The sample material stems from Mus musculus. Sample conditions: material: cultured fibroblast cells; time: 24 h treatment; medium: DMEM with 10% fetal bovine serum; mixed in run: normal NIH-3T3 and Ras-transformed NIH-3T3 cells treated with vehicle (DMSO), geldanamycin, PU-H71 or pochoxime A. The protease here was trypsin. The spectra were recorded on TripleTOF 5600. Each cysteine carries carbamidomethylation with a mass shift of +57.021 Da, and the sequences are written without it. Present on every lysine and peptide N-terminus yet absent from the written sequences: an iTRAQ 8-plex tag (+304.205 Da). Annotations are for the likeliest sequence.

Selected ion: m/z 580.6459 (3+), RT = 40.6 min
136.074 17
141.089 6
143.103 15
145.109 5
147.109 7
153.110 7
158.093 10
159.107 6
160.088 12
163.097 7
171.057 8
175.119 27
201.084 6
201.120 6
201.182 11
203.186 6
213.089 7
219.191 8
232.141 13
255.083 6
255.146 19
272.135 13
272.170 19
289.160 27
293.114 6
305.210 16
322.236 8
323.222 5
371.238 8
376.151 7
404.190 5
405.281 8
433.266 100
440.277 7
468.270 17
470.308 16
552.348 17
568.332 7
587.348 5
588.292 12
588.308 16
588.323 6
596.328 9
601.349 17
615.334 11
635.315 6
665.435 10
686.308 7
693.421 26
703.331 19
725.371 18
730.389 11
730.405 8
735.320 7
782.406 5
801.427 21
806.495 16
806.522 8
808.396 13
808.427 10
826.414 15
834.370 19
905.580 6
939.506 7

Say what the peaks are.
b1 433.266; y1 175.119; y7 801.427; y2-NH3 255.146; y2 272.170; b3 725.371; immonium Y 136.074; y5 601.349; tag ion 305.210; y4 470.308; b4 826.414; y6 730.389; b4-H2O 808.427; y1-NH3 158.093; b2 596.328; a1 405.281; y3 371.238; a2 568.332; b5 939.506; internal YE 293.114

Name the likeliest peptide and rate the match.
QYETLAEMVVPR, probability 0.99

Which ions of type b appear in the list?
b1, b2, b3, b4 and b5.

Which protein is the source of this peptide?
V-type proton ATPase subunit C 1 (Atp6v1c1, Q9Z1G3), residues 200 to 211.

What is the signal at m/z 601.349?
The peak at m/z 601.349 is assigned to y5, which represents the last 5 residues (MVVPR), charge 1+.

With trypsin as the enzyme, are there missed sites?
No, none.